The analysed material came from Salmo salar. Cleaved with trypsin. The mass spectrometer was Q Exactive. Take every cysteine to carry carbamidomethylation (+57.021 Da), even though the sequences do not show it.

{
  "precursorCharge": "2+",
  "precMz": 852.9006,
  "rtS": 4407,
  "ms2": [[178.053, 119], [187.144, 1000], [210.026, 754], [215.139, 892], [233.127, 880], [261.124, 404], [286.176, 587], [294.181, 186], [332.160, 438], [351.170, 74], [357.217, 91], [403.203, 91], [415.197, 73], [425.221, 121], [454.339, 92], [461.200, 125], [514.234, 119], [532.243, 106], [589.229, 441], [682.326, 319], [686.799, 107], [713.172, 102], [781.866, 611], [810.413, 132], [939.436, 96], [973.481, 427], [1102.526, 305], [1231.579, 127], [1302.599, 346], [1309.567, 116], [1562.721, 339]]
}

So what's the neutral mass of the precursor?
1703.787 Da, i.e. (m/z − 1.00728) × 2.

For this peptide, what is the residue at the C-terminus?
K, lysine.

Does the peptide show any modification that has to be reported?
No reportable modification.

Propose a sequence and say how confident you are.
AAPYAEEYKEQMFK
How sure: secure
Other candidates: none found

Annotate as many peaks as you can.
294.18: y(2)
332.16: APY internal
403.20: b(4)
425.22: y(3)
461.20: PYAE internal
682.33: y(5)
781.87: y(12)++
810.41: y(6)
973.48: y(7)
1102.53: y(8)
1231.58: y(9)
1302.60: y(10)
1562.72: y(12)

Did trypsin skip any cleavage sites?
1 in total, after K9.

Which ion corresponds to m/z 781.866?
The ion y(12)++ accounts for m/z 781.866: the last 12 residues (PYAEEYKEQMFK), charge 2+.